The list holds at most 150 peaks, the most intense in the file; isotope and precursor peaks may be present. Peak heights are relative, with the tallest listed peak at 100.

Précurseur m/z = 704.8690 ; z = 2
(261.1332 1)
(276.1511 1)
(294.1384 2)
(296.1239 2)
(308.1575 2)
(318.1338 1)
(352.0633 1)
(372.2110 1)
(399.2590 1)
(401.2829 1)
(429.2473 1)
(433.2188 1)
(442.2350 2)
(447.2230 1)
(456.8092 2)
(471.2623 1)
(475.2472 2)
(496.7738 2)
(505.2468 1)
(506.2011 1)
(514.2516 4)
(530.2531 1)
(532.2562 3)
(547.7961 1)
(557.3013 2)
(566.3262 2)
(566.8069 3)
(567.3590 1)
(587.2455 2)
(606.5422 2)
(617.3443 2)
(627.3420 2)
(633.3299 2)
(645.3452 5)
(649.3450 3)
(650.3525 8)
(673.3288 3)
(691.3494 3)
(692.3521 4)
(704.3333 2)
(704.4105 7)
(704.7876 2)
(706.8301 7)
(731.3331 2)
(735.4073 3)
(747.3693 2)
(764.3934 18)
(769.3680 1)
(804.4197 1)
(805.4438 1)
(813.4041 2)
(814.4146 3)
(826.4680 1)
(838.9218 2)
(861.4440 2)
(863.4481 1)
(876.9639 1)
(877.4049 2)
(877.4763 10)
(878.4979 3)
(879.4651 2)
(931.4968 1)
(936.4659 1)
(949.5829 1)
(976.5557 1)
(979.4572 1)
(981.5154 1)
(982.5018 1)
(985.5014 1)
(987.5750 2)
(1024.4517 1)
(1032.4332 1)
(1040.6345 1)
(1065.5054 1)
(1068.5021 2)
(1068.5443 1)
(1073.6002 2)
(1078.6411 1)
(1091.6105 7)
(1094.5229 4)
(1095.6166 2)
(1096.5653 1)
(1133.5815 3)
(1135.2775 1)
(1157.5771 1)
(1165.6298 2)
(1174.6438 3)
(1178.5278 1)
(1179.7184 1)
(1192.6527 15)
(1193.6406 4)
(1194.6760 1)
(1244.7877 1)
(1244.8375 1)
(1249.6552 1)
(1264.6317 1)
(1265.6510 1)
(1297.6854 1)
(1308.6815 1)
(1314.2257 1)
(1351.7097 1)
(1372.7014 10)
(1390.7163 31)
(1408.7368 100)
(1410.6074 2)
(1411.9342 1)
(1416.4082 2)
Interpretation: TDTK(+86.04)LNFNLEK [0.90]
Modifications: hydroxyisobutyrylation on K4; Molecular formula: C62H101N15O22; Calculated mass: 1407.7246 Da; Mass error: -0.8 ppm; Cleavages seen: 6 of 10; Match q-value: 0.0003; Species: Mus musculus; Measured neutral mass: 1407.723 Da; Residues the ladder does not order: T1-D2, F7-L9, E10-K11
Peak labels: 276.1511 is y2, 650.3525 is y5, 764.3934 is y6, 877.4763 is y7, 1091.6105 is y8, 1192.6527 is y9, 318.1338 is b3, 532.2562 is b4, 645.3452 is b5, 1133.5815 is b9, 372.2110 is y3-NH3, 633.3299 is y5-NH3, 747.3693 is y6-NH3, 1073.6002 is y8-H2O, 1174.6438 is y9-H2O, 514.2516 is b4-H2O, 627.3420 is b5-H2O, 1408.7368 is p

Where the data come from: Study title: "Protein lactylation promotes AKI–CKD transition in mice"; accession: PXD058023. Sampled organism(s): Mus musculus. The sample: material: kidney. Protease for the digest: trypsin. Data acquired on timsTOF Pro. The peak lists were processed by MaxQuant, which moves fragments of known charge to their 1+ m/z.